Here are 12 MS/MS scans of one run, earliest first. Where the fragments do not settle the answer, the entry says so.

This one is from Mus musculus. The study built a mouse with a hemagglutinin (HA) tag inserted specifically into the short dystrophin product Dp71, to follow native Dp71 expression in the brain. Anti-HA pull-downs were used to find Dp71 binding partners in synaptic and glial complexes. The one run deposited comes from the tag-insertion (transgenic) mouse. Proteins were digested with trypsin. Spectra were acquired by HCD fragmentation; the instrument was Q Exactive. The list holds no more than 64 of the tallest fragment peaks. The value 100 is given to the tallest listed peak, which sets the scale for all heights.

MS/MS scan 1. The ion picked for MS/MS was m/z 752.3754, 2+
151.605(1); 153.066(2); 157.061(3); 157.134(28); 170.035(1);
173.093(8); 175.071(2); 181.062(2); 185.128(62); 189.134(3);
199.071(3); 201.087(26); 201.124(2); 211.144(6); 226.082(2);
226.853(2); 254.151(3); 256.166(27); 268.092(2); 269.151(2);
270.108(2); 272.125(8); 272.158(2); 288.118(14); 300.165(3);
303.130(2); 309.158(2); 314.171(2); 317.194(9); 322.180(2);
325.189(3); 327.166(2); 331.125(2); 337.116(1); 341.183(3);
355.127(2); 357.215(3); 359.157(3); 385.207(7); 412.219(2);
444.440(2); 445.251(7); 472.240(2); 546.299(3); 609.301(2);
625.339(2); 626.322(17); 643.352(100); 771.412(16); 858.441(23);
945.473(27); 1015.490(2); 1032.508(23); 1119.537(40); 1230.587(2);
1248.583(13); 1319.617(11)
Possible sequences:
* LAAESSSSQPTQQR[Methyl]	90%
Modifications: methylation on R14
Assignments: y_5 (643.352), b_2 (185.128), y_10 (1119.537), a_2 (157.134), b_3 (256.166), y_8 (945.473), AE internal (201.087), y_7 (858.441), y_9 (1032.508), y_5-NH3 (626.322), y_6 (771.412), AES internal (288.118), y_11 (1248.583), y_12 (1319.617), y_2 (317.194), AAE internal (272.125), AE-CO internal (173.093), b_4 (385.207), y_3 (445.251), y_4 (546.299), y_2-NH3 (300.165), SS-H2O internal (157.061), a_4 (357.215), AAES internal (359.157), y_1 (189.134), QPT-H2O internal (309.158), AES-H2O internal (270.108), SS internal (175.071), y_5-H2O (625.339), QPT internal (327.166), b_5 (472.240), SSQ internal (303.130)

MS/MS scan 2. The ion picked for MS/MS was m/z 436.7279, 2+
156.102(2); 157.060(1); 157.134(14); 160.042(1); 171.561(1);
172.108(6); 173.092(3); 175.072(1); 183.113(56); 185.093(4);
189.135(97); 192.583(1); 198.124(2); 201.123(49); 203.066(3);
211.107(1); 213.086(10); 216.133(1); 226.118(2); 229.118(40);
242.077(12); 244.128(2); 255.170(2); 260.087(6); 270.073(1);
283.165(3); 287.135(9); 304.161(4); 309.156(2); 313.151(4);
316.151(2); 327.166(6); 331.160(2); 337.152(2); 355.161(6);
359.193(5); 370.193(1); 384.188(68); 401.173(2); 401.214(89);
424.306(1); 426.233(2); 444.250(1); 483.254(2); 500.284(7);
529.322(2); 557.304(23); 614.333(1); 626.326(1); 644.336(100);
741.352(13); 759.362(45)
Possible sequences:
* LDSGVPDR[Methyl]	90%
Modifications: methylation on R8
Assignments: y_6 (644.336), y_1 (189.135), y_3 (401.214), y_3-NH3 (384.188), a_2 (201.123), y_7 (759.362), b_2 (229.118), y_5 (557.304), y_7-H2O (741.352), DSG-H2O internal (242.077), PD internal (213.086), y_2-NH3 (287.135), y_4 (500.284), y_1-NH3 (172.108), DSG internal (260.087), b_4-H2O (355.161), y_2 (304.161), PD-CO internal (185.093), DS internal (203.066), b_3 (316.151), SGV internal (244.128), SGV-H2O internal (226.118), y_4-NH3 (483.254), b_2-H2O (211.107), y_6-H2O (626.326), DS-CO internal (175.072)

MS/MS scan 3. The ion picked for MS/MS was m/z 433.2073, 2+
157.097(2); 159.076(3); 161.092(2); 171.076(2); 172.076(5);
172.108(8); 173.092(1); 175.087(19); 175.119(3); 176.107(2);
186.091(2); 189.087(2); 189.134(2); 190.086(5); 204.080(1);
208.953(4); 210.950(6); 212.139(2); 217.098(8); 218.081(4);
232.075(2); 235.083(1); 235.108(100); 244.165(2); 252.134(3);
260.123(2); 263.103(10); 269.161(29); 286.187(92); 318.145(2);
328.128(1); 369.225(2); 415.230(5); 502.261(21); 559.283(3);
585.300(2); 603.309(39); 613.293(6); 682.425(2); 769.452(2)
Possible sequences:
* DFTSEPR[Methyl]	90%
Modifications: methylation on R7
Assignments: a_2 (235.108), y_2 (286.187), y_5 (603.309), y_2-NH3 (269.161), y_4 (502.261), b_2 (263.103), y_1-NH3 (172.108), y_3 (415.230), TS-CO internal (161.092), y_5-H2O (585.300), TS-H2O internal (171.076), y_1 (189.134), TS internal (189.087)

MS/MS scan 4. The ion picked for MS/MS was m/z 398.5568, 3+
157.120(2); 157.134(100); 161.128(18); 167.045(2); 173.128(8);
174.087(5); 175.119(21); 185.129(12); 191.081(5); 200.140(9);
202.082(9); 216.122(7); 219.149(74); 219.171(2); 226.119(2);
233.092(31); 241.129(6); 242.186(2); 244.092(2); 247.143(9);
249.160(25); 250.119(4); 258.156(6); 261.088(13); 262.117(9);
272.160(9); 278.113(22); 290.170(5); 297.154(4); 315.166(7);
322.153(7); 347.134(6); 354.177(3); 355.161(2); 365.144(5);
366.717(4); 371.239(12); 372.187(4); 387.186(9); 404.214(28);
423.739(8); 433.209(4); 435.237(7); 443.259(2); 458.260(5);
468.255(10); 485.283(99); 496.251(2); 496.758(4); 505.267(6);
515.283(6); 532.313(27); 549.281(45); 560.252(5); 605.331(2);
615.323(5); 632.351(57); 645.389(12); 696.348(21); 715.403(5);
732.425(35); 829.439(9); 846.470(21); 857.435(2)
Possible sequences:
* ALYNSIKNE[Methyl]K	50%
* ALYNSIKNEK[Methyl]	40%
Positional isomers that this scan does not fully resolve.
Assignments, assuming the first: a_2 (157.134), y_6 (732.425), y_3 (404.214), y_4 (532.313), y_7 (846.470), b_2 (185.129), y_5 (645.389), y_2-H2O (272.160), y_7-NH3 (829.439), y_3-NH3 (387.186), y_7^2 (423.739), NSI internal (315.166), y_4-NH3 (515.283), y_8^2 (505.267), YNS-H2O internal (347.134), YNS internal (365.144), y_6-NH3 (715.403), y_2 (290.170), NSI-H2O internal (297.154), y_6^2 (366.717), y_8-NH3^2 (496.758), NSIK internal (443.259)

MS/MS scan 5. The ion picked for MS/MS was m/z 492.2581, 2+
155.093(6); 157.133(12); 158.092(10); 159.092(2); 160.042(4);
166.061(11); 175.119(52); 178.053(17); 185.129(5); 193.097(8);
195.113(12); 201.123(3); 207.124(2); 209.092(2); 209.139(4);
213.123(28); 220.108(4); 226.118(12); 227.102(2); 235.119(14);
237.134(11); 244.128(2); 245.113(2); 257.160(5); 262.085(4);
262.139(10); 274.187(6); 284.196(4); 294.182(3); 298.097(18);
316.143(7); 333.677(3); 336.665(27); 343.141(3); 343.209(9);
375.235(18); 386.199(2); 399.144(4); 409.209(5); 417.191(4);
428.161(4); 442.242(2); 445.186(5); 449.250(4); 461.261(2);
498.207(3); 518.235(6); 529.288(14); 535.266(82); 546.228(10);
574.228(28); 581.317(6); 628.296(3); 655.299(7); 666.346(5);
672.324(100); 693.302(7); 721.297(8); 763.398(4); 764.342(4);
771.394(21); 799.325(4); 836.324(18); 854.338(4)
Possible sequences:
* [Formyl]-IAVHC[Carbamidomethyl]TVR	90%
Modifications: formylation on the N-terminus and carbamidomethylation on C5
Assignments: y_5 (672.324), y_4 (535.266), y_1 (175.119), b_2 (213.123), y_5^2 (336.665), y_6 (771.394), HC[Carbamidomethyl] internal (298.097), y_3 (375.235), b_2-H2O (195.113), VH internal (237.134), y_1-NH3 (158.092), y_5-NH3 (655.299), y_2 (274.187), y_4-NH3 (518.235), y_2-NH3 (257.160), a_2 (185.129), b_4 (449.250), C[Carbamidomethyl]T internal (262.085), a_3 (284.196), VH-CO internal (209.139), HC[Carbamidomethyl]T internal (399.144), TV internal (201.123), b_3-H2O (294.182), y_6^2 (386.199)

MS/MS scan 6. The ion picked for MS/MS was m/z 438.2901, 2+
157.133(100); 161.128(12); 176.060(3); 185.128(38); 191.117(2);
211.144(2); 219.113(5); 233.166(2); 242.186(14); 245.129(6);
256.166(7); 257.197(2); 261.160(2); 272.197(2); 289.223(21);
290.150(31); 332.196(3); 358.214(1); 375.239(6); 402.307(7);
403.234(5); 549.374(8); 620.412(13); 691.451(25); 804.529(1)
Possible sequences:
* ALAAFLKK[Methyl]	55%
* ALAAFLK[Methyl]K	35%
Positional isomers that this scan does not fully resolve.
Assignments, assuming the first: a_2 (157.133), b_2 (185.128), AAF internal (290.150), y_6 (691.451), y_2 (289.223), LK internal (242.186), y_5 (620.412), y_1 (161.128), y_4 (549.374), b_3 (256.166), y_3 (402.307), AF internal (219.113), LAAF internal (403.234), AFL internal (332.196), AF-CO internal (191.117), y_2-NH3 (272.197), FL-CO internal (233.166), FL internal (261.160), y_7 (804.529)

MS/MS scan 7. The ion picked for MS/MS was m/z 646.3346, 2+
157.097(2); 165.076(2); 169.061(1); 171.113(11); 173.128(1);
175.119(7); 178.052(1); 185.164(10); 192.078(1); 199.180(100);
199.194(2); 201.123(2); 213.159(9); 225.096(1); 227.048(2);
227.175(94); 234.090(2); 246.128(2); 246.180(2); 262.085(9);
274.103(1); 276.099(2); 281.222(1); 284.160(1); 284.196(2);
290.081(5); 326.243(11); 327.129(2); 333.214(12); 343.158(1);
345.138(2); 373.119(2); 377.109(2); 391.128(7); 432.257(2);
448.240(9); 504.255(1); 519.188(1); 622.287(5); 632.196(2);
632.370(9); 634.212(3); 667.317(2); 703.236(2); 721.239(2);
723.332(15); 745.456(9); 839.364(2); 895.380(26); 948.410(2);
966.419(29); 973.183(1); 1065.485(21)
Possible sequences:
* ILVAGDSM[Carbamidomethyl]DSVK	70%
Assignments: a_2 (199.180), b_2 (227.175), y_9 (966.419), y_8 (895.380), y_10 (1065.485), y_6 (723.332), y_3 (333.214), VA internal (171.113), b_3 (326.243), LV-CO internal (185.164), y_4 (448.240), LV internal (213.159), DSM[Carbamidomethyl] internal (391.128), SM[Carbamidomethyl] internal (276.099), LVA internal (284.196), y_2 (246.180), y_9-H2O (948.410), DSM[Carbamidomethyl]-H2O internal (373.119), VAGD internal (343.158)

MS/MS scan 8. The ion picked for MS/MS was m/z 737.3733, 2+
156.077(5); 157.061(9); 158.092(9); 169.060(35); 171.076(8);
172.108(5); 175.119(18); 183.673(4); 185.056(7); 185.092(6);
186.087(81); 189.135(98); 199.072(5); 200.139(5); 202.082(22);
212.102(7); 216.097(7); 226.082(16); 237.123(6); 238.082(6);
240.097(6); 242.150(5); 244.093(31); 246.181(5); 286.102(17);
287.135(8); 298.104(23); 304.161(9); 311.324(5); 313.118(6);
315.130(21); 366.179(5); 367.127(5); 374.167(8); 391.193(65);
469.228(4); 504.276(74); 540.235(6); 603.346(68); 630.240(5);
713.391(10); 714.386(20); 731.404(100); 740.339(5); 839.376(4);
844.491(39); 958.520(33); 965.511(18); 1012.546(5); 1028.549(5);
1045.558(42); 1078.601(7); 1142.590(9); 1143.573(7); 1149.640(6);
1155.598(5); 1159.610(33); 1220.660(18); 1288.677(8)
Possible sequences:
* ANENSNIQVLSD[Methyl]R	50%
* ANENSNIQVLSDR[Methyl]	40%
Positional isomers that this scan does not fully resolve.
Assignments, assuming the first: y_6 (731.404), b_2 (186.087), y_4 (504.276), y_5 (603.346), y_3 (391.193), y_9 (1045.558), y_7 (844.491), b_2-NH3 (169.060), y_10 (1159.610), y_8 (958.520), NE internal (244.093), b_3-NH3 (298.104), NS internal (202.082), b_3 (315.130), y_6-NH3 (714.386), y_1 (175.119), NE-H2O internal (226.082), y_6-H2O (713.391), y_2 (304.161), y_10-NH3 (1142.590), a_2 (158.092), y_3-NH3 (374.167), a_3 (287.135), NE-CO internal (216.097), y_9-NH3 (1028.549), IQ internal (242.150), b_6 (630.240)

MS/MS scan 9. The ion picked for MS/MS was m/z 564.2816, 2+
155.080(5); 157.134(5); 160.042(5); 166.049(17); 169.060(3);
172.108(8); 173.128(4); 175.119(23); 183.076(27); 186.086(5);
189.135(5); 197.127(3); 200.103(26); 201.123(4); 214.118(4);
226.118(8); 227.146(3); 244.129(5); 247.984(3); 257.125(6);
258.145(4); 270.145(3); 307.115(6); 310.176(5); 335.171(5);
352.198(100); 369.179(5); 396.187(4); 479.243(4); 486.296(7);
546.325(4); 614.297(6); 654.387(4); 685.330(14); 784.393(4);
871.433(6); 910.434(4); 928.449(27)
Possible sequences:
* AQGSVAFDYR[Methyl]	90%
Modifications: methylation on R10
Assignments: y_2 (352.198), y_8 (928.449), b_2-NH3 (183.076), b_2 (200.103), y_5 (685.330), a_2 (172.108), GSV-H2O internal (226.118), b_3 (257.125), y_7 (871.433), y_4 (614.297), QG internal (186.086), GSV internal (244.129), y_1 (189.135), y_2-NH3 (335.171), y_8-H2O (910.434), y_6 (784.393), SVA internal (258.145)

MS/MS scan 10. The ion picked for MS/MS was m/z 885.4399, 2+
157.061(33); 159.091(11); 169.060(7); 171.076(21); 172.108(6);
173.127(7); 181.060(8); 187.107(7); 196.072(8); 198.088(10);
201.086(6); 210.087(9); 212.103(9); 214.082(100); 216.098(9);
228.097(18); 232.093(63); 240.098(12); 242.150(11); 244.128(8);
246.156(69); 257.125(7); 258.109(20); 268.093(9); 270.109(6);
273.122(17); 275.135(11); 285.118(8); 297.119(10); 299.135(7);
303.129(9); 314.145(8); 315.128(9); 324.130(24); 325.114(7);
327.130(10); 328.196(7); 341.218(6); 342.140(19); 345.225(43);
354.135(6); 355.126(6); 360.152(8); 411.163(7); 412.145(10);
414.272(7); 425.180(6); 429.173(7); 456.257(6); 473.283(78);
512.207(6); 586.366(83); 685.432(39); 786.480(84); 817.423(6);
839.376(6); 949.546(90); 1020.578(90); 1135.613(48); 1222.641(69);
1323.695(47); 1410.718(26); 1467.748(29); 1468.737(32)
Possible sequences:
* SSGAGSTSDAYTVIQVGR[Methyl]	90%
Modifications: methylation on R18
Assignments: b_3-H2O (214.082), y_9 (1020.578), y_8 (949.546), y_7 (786.480), y_5 (586.366), y_4 (473.283), y_11 (1222.641), y_2 (246.156), b_3 (232.093), y_10 (1135.613), y_12 (1323.695), y_3 (345.225), y_6 (685.432), b_2-H2O (157.061), y_14 (1467.748), y_13 (1410.718), b_5-H2O (342.140), SGAG internal (273.122), IQ internal (242.150), a_4 (275.135), SGA-H2O internal (198.088), SGA internal (216.098), b_4 (303.129), b_4-H2O (285.118), b_5 (360.152), y_3-NH3 (328.196), b_6-H2O (429.173), VIQ internal (341.218), y_1-NH3 (172.108), y_4-NH3 (456.257)

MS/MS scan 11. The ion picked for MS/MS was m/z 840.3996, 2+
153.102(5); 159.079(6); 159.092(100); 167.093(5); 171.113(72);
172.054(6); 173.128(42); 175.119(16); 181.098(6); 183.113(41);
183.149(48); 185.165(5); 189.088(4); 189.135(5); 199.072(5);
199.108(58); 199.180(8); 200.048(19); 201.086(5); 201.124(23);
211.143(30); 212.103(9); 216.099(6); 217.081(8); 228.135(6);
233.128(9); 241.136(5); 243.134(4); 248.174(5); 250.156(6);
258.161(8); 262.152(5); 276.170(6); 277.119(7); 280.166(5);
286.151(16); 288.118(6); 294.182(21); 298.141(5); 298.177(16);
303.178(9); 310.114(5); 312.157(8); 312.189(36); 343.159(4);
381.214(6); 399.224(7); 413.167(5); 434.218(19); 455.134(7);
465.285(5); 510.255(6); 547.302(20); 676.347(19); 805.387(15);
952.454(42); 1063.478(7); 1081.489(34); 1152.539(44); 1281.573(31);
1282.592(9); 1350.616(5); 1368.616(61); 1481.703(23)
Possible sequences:
* TPLSEAEFEEIMNR[Methyl]	85%
Modifications: methylation on R14
Assignments: a_2 (171.113), y_11 (1368.616), b_2 (199.108), PL-CO internal (183.149), y_9 (1152.539), LS-CO internal (173.128), y_7 (952.454), LS-H2O internal (183.113), b_3 (312.189), y_8 (1081.489), y_10 (1281.573), PL internal (211.143), LS internal (201.124), y_12 (1481.703), b_3-H2O (294.182), y_4 (547.302), y_5 (676.347), y_3 (434.218), y_2-NH3 (286.151), PLS internal (298.177), y_6 (805.387), y_2 (303.178), SE internal (217.081), b_4 (399.224), y_8-H2O (1063.478), EF internal (277.119), b_5-H2O (510.255), b_4-H2O (381.214), SEA internal (288.118), b_2-H2O (181.098), PLS-H2O internal (280.166), y_11-H2O (1350.616), SE-H2O internal (199.072), y_1 (189.135), EA internal (201.086), SE-CO internal (189.088), EI internal (243.134)

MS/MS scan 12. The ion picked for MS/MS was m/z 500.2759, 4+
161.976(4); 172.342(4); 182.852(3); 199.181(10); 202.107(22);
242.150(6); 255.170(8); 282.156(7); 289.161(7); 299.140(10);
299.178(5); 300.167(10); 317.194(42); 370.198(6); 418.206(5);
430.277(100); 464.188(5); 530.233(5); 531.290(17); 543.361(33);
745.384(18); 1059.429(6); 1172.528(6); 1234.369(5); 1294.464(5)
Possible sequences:
* YYHLTHDELIGLLLQR[Methyl]	40%
Assignments: y_3 (430.277), y_2 (317.194), y_4 (543.361), a_2 (299.140), y_2-NH3 (300.167), b_9 (1172.528), LQ internal (242.150), b_8^2 (530.233), b_3 (464.188)